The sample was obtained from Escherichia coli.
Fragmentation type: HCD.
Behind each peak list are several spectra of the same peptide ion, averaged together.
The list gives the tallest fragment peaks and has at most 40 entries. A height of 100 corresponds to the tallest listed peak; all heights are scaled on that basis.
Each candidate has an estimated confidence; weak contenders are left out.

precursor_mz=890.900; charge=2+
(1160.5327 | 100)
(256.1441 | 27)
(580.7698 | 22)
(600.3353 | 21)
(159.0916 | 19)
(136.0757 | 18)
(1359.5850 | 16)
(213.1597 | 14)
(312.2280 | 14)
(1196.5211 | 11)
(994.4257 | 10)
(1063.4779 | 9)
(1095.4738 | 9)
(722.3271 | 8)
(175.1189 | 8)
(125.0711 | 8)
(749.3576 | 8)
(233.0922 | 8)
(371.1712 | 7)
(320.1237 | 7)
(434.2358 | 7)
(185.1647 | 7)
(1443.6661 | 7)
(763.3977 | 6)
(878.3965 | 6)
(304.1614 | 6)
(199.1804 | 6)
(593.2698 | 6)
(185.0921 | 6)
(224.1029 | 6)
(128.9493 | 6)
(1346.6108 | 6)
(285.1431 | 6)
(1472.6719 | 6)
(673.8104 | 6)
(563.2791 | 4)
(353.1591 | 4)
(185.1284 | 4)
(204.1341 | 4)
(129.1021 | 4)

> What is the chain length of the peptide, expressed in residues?
Length: 15 residues.

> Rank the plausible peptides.
1. YSSPWPGQEWETASR (confidence 0.99)

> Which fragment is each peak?
y1 = 175.1189 | y4 = 434.2358 | y5 = 563.2791 | y6 = 749.3576 | y7 = 878.3965 | y9 = 1063.4779 | y10 = 1160.5327 | y10(2+) = 580.7698 | y11 = 1346.6108 | y11(2+) = 673.8104 | y12 = 1443.6661 | b2-H2O = 233.0922 | b3-H2O = 320.1237 | internal SP = 185.0921 | internal SPW-H2O = 353.1591 | internal SPW = 371.1712 | imm. Y = 136.0757 | imm. W = 159.0916